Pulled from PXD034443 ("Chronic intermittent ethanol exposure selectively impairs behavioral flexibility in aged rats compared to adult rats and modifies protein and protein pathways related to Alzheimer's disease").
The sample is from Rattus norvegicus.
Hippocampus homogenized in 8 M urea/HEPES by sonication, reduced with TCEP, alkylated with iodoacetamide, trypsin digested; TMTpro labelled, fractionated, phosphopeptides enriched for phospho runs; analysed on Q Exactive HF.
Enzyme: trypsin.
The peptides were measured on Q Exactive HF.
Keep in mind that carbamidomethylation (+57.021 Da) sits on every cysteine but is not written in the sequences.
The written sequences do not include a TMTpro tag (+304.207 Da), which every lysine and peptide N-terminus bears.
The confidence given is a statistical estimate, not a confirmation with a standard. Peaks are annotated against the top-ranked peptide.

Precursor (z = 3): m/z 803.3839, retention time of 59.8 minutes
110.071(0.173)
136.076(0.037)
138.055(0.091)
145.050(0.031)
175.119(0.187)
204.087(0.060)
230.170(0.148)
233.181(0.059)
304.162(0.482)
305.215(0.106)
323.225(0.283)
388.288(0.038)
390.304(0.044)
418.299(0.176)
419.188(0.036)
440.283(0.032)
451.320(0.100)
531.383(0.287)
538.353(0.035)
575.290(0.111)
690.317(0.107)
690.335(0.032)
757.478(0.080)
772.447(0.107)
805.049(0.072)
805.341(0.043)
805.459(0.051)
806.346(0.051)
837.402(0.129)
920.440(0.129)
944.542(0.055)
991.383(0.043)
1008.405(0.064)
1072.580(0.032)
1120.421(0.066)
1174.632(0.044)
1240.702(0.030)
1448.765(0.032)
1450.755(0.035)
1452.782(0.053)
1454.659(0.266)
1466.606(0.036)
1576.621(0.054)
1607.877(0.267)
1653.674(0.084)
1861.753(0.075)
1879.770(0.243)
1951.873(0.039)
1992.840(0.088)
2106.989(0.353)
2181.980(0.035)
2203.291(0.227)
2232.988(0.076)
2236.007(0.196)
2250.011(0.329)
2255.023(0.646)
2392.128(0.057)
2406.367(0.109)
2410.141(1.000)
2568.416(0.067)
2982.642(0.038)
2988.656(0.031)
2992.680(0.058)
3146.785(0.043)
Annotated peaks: {"175.119": "y1", "304.162": "y2", "305.215": "whole tag", "390.304": "a1", "418.299": "b1", "419.188": "y3", "531.383": "b2", "575.290": "y4", "690.317": "y5", "757.478": "b4", "805.341": "y6", "1072.580": "b7"}
Best candidate: LLPEGEETVESDDDRDER
P(correct): 0.99
Share of listed intensity explained: 21%
Cleavages seen: 10 of 17
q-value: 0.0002
Source protein: Similar to human chromosome 1 open reading frame 52 (C2h1orf52, A0A8I6AL75)
Protein positions: 147-164
Organism: Rattus norvegicus
Residues the ladder does not order: P3-E4, G5-E7, T8-D12